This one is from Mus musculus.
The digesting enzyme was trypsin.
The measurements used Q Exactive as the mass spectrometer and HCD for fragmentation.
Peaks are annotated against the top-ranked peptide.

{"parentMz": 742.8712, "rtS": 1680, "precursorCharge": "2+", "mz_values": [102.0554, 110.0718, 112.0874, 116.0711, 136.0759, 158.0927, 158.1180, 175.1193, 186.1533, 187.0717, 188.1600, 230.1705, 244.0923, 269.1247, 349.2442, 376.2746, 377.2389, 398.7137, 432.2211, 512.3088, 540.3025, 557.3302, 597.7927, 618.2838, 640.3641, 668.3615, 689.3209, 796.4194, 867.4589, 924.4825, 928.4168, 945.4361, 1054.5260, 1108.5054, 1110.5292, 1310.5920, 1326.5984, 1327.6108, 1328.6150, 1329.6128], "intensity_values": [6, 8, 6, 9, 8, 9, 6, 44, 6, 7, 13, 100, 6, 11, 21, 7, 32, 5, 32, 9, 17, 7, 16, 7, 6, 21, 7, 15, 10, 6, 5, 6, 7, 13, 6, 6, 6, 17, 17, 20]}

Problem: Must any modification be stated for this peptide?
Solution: Yes, the following: a TMT 6/10/11-plex tag on the N-terminus.

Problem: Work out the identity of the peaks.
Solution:
y1 +R: 175.1193
y4 +GAE: 432.2211
y6 +GE: 618.2838
y7 +A: 689.3209
y9 +QQ: 945.4361
y10 +Y: 1108.5054
b1 +[TMT6plex]-F: 377.2389
b2 +Y: 540.3025
b3 +Q: 668.3615
b4 +Q: 796.4194
b5 +A: 867.4589
b6 +G: 924.4825
y1-17: 158.0927
y9-17: 928.4168
a1: 349.2442
a2: 512.3088
a3: 640.3641
GE internal: 187.0717
GEG internal: 244.0923
imm E: 102.0554
imm R-17: 112.0874
imm Y: 136.0759
whole tag: 230.1705

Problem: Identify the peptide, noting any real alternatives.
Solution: [TMT6plex]-FYQQAGEGAER
Probability: 99%

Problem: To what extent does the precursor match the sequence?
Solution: Expected m/z 742.8702; deviation +1.3 ppm.

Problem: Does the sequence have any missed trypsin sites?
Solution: There are none.

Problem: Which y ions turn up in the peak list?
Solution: y1, y4, y6, y7, y9 and y10.

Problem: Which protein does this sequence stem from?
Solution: Obscurin (Obscn, A2AAJ9), residues 7821 to 7831.